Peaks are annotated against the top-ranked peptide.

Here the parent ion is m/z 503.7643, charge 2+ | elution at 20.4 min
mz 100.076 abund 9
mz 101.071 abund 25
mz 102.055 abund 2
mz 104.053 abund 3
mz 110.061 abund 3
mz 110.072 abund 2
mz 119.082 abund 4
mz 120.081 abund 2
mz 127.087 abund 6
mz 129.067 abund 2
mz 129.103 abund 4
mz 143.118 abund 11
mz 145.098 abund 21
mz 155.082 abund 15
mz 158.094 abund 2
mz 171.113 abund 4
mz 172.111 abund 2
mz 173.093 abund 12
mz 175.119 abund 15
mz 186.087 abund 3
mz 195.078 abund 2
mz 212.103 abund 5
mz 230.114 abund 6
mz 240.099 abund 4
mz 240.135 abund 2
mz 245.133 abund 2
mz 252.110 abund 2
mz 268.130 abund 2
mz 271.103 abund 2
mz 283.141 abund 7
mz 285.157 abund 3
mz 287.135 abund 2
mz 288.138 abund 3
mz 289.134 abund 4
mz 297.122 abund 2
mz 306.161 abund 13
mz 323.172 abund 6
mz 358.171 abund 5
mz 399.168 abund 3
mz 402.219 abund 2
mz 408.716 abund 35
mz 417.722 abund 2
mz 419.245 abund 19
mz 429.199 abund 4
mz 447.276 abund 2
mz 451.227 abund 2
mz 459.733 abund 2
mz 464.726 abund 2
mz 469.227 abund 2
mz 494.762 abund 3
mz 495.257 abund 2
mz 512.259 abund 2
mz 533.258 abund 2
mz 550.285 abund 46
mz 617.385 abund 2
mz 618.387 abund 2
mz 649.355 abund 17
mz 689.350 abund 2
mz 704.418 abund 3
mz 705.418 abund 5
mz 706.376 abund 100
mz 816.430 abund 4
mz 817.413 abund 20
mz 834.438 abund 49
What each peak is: y1+ 175.119 | y2+ 306.161 | y3+ 419.245 | y4+ 550.285 | y5+ 649.355 | y6+ 706.376 | y7+ 834.438 | y7++ 417.722 | b2+ 173.093 | b4+ 358.171 | y1-NH3+ 158.094 | y2-NH3+ 289.134 | y3-NH3+ 402.219 | y4-NH3+ 533.258 | y6-NH3+ 689.350 | y7-NH3+ 817.413 | y8-NH3++ 459.733 | b2-H2O+ 155.082 | b3-H2O+ 283.141 | a2+ 145.098 | prec-H2O++ 494.762 | QG internal 186.087 | TQ-H2O internal 212.103 | TQ internal 230.114 | ML internal 245.133 | QGV internal 285.157 | TQG internal 287.135 | GVM internal 288.138 | Imm-Q 101.071 | Imm-M 104.053
Best hit: ATQGVMLMR
Confidence in the match: secure
Next best: none
Chemical formula: C41H75N13O12S2
Matched intensity: 74%
Backbone bonds with an ion: 7 of 8
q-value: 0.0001
Protein: DNA gyrase subunit A (gyrA, A0A1M6D0Y0)
Position in protein: 784-792
Observed mass: 1005.514 Da
Stretches of unproven order: A1-T2

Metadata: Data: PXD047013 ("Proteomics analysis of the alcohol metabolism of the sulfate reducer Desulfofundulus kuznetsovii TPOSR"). The sample under study is from Desulfofundulus sp. TPOSR. The peptides come from proteins digested with trypsin. Acquisition: HCD on Orbitrap Exploris 480.